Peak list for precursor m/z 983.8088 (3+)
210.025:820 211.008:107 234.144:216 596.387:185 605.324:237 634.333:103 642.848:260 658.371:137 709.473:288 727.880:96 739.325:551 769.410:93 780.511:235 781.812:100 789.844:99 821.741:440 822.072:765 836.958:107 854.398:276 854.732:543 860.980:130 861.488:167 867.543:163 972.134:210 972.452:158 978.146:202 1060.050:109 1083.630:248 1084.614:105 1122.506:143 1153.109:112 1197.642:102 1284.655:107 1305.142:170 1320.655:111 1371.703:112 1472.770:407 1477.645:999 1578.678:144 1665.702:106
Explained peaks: 234.144 = y2, 596.387 = b6, 605.324 = y5, 634.333 = b13-NH3²⁺, 642.848 = b13²⁺, 709.473 = b7, 727.880 = b15-H2O²⁺, 739.325 = y12²⁺, 780.511 = b8, 789.844 = y13²⁺, 867.543 = b9, 978.146 = precursor-NH3³⁺, 1083.630 = b11, 1122.506 = y9, 1197.642 = b12, 1371.703 = b14, 1472.770 = b15, 1477.645 = y12, 1578.678 = y13, 1665.702 = y14
First choice: RLAALALASSENSSTPEEC(cam)EEVNEKSK
Reliability: 99%
Molecular formula: C120H201N35O49S; Intensity explained: 51%; Protein match: Nucleolar protein 56 (Nop56, Q9D6Z1); Residues: 453-479; Organism: Mus musculus; Order not fixed by the main ion series: R1-A6, S10-E11, P16-E18, C19-V22, N23-K25, S26-K27

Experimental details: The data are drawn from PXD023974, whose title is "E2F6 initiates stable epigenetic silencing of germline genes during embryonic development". The sample is from Mus musculus. Sample details: strain: E14TG2a embryonic stem cells; material: nuclear extract; genotype: 3xHA-E2F6 expressing; treatment: anti-HA immunoprecipitation. The mass spectrometer was Q Exactive Plus.